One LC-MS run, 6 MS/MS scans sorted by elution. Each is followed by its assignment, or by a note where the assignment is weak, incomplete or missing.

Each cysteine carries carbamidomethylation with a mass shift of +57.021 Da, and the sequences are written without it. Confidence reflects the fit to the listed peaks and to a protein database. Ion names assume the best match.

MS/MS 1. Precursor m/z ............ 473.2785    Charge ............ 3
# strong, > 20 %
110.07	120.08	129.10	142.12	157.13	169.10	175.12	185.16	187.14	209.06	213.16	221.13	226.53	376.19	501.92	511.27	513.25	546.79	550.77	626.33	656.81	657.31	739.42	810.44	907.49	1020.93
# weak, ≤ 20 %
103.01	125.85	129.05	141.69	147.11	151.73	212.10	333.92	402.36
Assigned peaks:
* 175.12 = y1 +R
* 376.19 = y4 +SGG
* 513.25 = y5 +H
* 626.33 = y6 +I
* 739.42 = y7 +I
* 511.27 = y11++
* 546.79 = y12++ +A
* 213.16 = b2 +VL
* 185.16 = a2
* 169.10 = int. PA
* 212.10 = int. GGP
* 110.07 = H immonium
Best candidate: VLLAGGPAIIHSGGR [0.99]
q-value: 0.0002
Source protein: ornithine cyclodeaminase (NITMOv2_0476, A0A0K2G8K6)
Stretches of unproven order: V1-L2, G5-A8, S12-G14

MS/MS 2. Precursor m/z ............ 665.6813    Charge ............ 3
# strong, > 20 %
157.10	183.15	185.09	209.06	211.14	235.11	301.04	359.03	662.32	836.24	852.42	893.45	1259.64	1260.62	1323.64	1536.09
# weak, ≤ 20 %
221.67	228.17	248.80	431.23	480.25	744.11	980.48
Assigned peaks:
* 480.25 = y4
* 852.42 = y8
* 980.48 = y9 +Q
* 1323.64 = y12 +PM[Oxidation]V
* 662.32 = y12++
* 211.14 = b2 +LP
* 1259.64 = y12-CH4SO
* 183.15 = a2
* 431.23 = int. PSFV
Best candidate: LPSFVKPM[Oxidation]VQGSVEAYAR [0.90]
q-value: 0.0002
Source protein: Light-independent protochlorophyllide reductase subunit B-like C-terminal domain-containing protein (NITMOv2_0340, A0A0K2G743)
Stretches of unproven order: L1-P2, S3-K6, P7-V9, G11-E14, A15-R18

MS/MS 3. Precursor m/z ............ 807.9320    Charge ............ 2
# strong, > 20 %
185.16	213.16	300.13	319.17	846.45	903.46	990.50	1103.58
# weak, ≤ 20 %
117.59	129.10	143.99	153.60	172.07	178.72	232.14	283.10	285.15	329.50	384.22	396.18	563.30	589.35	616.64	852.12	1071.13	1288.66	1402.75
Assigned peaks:
* 232.14 = y2 +GR
* 319.17 = y3 +S
* 563.30 = y5 +LM
* 846.45 = y8 +PSV
* 903.46 = y9 +G
* 990.50 = y10 +S
* 1103.58 = y11 +L
* 1288.66 = y13 +GQ
* 213.16 = b2 +VL
* 384.22 = b4 +NG
* 185.16 = a2
* 172.07 = int. NG
* 285.15 = int. LNG
* 300.13 = int. NGQ
Best candidate: VLNGQLSGPSVLMSGR [0.99]
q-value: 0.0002
Source protein: SCP2 domain-containing protein (NITMOv2_0591, A0A0K2G8V3)
Stretches of unproven order: V1-L2, P9-V11, L12-M13, G15-R16

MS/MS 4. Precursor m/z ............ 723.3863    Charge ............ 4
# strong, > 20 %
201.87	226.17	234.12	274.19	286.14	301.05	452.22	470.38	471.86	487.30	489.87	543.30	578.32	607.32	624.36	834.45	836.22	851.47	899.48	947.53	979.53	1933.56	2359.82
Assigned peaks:
* 274.19 = y2 +VR
* 487.30 = y4 +NV
* 624.36 = y5 +H
* 851.47 = y7 +QV
* 979.53 = y8 +Q
* 834.45 = b9
* 947.53 = b10 +L
* 578.32 = b12++ +HA
* 607.32 = y5-NH3
Best candidate: GGVEHAAVLLHAVGEVGESVQQVHNVVR [0.90]
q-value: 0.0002
Source protein: DUF948 domain-containing protein (NITMOv2_3431, A0A0K2GFT8)
Stretches of unproven order: G1-L9, H11-A12, V13-V20, Q22-V23, N25-V26, V27-R28

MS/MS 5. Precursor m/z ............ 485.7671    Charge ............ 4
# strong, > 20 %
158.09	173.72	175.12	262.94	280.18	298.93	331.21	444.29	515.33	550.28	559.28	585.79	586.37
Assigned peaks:
* 175.12 = y1 +R
* 331.21 = y3 +GV
* 444.29 = y4 +L
* 515.33 = y5 +A
* 586.37 = y6 +A
* 559.28 = b5
* 550.28 = b11++
* 585.79 = b12++ +A
* 158.09 = y1-NH3
Best candidate: SSEVRPGETVGAALAALGVR [0.90]
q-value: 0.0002
Source protein: Threonine--tRNA ligase (thrS, A0A0K2G831)
Stretches of unproven order: S1-R5, P6-G11, A13-L14, G18-V19

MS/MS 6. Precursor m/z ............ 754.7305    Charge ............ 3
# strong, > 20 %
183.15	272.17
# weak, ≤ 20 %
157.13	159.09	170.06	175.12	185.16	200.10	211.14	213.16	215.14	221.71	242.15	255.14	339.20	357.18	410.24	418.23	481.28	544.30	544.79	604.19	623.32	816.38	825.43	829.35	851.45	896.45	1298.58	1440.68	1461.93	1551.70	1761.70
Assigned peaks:
* 175.12 = y1 +R
* 272.17 = y2 +P
* 816.38 = y8
* 213.16 = b2 +LV
* 255.14 = y2-NH3
* 185.16 = a2
* 183.15 = int. PI-CO
* 200.10 = int. QA
* 211.14 = int. PI
* 242.15 = int. IQ
* 339.20 = int. PIQ
* 357.18 = int. QEV
* 410.24 = int. PIQA
* 481.28 = int. PIQAA
Best candidate: LVPIQAALQEVHFPSSGTDPR [0.60]

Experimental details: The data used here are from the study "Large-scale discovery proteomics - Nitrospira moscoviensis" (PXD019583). Sample: Nitrospira moscoviensis. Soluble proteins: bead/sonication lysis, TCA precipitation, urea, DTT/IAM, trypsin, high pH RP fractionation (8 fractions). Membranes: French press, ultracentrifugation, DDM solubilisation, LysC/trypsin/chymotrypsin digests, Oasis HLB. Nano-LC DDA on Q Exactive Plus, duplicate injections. Sample conditions: run type: fraction series; strain: M-1; genome: NZ_CP011801.1; material: cells; medium: NOB mineral salts medium with nitrite; setting: membrane bioreactor, steady state; extract: soluble protein fraction, high pH reversed-phase fractionated; fraction: high pH fraction 7. The peptides come from proteins digested with trypsin.